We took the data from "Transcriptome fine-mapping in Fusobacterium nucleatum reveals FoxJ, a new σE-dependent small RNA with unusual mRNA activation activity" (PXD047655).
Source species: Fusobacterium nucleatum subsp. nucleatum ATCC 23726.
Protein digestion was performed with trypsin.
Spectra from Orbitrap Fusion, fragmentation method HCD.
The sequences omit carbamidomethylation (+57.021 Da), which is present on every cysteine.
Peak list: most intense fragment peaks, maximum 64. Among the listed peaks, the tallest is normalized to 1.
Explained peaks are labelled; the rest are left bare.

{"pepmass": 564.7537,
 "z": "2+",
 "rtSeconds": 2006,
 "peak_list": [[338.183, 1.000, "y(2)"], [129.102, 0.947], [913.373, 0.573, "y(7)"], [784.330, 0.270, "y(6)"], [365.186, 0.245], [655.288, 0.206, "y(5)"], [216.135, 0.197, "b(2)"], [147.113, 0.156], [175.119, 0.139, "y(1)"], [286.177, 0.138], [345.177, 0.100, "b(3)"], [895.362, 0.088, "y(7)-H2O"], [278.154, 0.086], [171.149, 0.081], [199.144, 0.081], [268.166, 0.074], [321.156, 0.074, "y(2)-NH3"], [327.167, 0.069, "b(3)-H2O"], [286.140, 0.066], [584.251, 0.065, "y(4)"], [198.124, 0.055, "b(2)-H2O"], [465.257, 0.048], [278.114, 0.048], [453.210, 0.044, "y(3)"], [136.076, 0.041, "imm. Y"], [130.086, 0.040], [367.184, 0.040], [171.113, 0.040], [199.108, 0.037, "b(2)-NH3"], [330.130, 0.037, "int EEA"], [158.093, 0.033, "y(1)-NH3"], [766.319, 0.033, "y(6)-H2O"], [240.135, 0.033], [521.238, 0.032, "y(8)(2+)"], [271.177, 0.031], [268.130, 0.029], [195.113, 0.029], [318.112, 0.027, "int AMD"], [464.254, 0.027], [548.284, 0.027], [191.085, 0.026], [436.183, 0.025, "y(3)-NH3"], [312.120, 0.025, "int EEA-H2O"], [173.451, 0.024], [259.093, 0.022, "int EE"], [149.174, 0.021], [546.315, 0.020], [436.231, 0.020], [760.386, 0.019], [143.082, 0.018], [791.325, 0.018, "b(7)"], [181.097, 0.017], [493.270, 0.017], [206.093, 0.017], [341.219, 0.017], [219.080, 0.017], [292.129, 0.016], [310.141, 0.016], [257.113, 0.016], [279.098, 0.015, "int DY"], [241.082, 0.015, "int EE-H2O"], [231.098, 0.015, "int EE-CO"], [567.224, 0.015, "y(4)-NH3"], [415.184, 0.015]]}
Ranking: {"SKEEAMDYR": 0.99}
Calculated mass: 1127.4917 Da
Mass error: +1.0 ppm
Explained intensity: 56%
Backbone bonds with an ion: 8 of 8
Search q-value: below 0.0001
Source protein: Aspartyl/glutamyl-tRNA(Asn/Gln) amidotransferase subunit B (gatB, Q8R680)
Protein positions: 264-272
Protein's organism: Fusobacterium nucleatum
Neutral mass: 1127.493 Da